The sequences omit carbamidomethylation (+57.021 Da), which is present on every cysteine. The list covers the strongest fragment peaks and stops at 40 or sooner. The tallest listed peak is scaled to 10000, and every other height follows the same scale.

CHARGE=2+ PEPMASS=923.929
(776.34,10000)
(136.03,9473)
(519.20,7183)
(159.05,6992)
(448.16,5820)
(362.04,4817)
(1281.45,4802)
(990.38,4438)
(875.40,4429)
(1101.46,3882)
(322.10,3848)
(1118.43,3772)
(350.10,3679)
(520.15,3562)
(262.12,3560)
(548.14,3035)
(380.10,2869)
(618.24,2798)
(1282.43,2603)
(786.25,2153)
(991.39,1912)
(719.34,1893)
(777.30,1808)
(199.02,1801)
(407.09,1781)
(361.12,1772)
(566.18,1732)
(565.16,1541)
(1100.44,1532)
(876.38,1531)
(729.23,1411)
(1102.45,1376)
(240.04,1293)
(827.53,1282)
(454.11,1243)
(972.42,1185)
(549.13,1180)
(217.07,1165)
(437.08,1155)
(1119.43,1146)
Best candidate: ESYWYQDVGTVASVDK 99%
Modifications: none
Elemental formula: C83H119N19O29
Intensity explained: 83%
Bonds covered: 13 of 15
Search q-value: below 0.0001
From protein: Photosystem I reaction center subunit IV (psaE, Q117D3)
Residues: 14-29
Protein's organism: Trichodesmium erythraeum
Assignments:
262.12	y2
361.12	y3
448.16	y4
519.20	y5
618.24	y6
719.34	y7
776.34	y8
875.40	y9
990.38	y10
1118.43	y11
1281.45	y12
217.07	b2
380.10	b3
566.18	b4
729.23	b5
1101.46	y11-NH3
199.02	b2-H2O
362.04	b3-H2O
548.14	b4-H2O
972.42	y10-H2O or b7
1100.44	y11-H2O or a9
136.03	imm(Y)
159.05	imm(W)
549.13	b4-H2O isotope
777.30	y8 isotope
876.38	y9 isotope
991.39	y10 isotope
1102.45	y11-NH3 isotope
1119.43	y11 isotope
1282.43	y12 isotope

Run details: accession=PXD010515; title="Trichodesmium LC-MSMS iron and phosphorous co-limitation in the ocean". Taxon: Trichodesmium erythraeum IMS101. Sample conditions: strain: IMS101. Protein cleavage by trypsin. Instrument of acquisition: Orbitrap Fusion. Fragment masses are of low resolution, good to about 0.5 m/z.